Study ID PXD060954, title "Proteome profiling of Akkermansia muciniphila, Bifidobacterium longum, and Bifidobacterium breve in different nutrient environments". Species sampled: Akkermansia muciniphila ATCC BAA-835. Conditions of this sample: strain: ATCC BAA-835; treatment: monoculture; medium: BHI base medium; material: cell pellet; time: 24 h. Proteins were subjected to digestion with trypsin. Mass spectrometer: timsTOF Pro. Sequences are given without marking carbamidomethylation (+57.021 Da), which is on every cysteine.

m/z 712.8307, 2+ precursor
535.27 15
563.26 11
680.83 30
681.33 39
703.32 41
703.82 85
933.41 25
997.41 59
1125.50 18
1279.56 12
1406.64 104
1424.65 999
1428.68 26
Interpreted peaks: y_5+ 535.27; y_10++ 563.26; precursor-CH4SO++ 680.83; precursor-CH4SO++ 13C 681.33; precursor-H2O++ 703.82; y_9-CH4SO+ 933.41; y_9+ 997.41; y_10+ 1125.50; precursor+ 1424.65
Call: EAVKDM[Oxidation]AESVSDK (confidence 90%)
Elemental formula: C57H97N15O25S; Calculated mass: 1423.6501 Da; Intensity explained: 87%; Bonds covered: 3 of 12; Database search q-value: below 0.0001; Source protein: Uncharacterized protein (Amuc_0883, B2UQI1); Protein positions: 39-51; Taxon: Akkermansia muciniphila